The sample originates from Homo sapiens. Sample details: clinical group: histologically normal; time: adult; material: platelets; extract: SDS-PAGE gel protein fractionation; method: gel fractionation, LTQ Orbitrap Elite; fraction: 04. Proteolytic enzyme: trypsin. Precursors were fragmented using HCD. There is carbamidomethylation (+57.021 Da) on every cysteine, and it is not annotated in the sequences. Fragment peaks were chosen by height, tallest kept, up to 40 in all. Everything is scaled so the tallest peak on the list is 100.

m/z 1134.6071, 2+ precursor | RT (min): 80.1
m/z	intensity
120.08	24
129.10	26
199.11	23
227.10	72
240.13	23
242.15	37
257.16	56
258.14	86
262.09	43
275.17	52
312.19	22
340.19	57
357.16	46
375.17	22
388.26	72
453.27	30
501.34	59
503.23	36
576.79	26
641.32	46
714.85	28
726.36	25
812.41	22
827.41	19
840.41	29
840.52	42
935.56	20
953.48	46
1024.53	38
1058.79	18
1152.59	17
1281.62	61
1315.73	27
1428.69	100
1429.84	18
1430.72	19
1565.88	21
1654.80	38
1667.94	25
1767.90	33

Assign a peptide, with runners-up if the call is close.
CTIQVTHLAQEFPEIIIQK
Confidence: high, 99%

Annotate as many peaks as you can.
1428.69	b12
258.14	y2-NH3
388.26	y3
227.10	int PE
1281.62	b11
501.34	y4
340.19	int PEI
257.16	y2-H2O
275.17	y2
357.16	b3-H2O
953.48	b8
641.32	b11²⁺
262.09	b2
840.52	y7
1024.53	b9
1654.80	b14
242.15	int IQ
503.23	b4
1767.90	b15
453.27	int PEII
840.41	b7
714.85	b12²⁺
1315.73	y11
129.10	y1-H2O
576.79	b10²⁺
120.08	imm. F
199.11	int PE-CO
812.41	a7
375.17	b3
1565.88	y13
1152.59	b10

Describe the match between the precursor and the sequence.
Against the calculated m/z of 1134.6065, the error is +0.6 ppm.

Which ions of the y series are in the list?
y2, y3, y4, y7, y11 and y13.

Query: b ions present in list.
b2, b3, b4, b7, b8, b9, b10, b11, b12, b14 and b15.

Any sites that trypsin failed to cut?
Missed sites: 0.